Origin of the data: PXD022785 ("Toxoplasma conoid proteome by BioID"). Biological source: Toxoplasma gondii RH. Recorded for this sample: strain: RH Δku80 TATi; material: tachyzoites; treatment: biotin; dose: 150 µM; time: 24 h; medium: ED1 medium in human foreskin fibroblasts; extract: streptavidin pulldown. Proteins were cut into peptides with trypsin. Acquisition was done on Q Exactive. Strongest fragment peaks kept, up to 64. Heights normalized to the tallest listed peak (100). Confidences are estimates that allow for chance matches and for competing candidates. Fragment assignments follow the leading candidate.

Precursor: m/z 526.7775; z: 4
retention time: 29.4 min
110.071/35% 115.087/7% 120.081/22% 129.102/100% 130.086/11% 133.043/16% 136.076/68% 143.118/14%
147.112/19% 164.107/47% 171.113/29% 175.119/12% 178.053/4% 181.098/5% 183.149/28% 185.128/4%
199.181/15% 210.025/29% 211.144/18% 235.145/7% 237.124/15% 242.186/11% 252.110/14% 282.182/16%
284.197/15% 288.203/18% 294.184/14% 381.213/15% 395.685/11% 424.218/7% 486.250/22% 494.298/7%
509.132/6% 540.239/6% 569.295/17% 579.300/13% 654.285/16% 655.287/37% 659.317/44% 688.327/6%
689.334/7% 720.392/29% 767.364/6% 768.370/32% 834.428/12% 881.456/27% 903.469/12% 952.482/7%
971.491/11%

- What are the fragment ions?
  147.11	y1+ +K
294.18	y2+ +F
381.21	y3+ +S
494.30	y4+ +I
720.39	y6+ +PE
834.43	y7+ +N
971.49	y8+ +H
486.25	y8++
579.30	y10++ +SV
659.32	y11++ +C(cam)
242.19	b2+ +LK
129.10	y1-H2O+
130.09	y1-NH3+
282.18	PLA internal
110.07	imm. H
120.08	imm. F
133.04	imm. C(cam)
136.08	imm. Y

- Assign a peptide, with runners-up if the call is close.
    LKPLATYC(cam)SVHNPEISFK - 0.99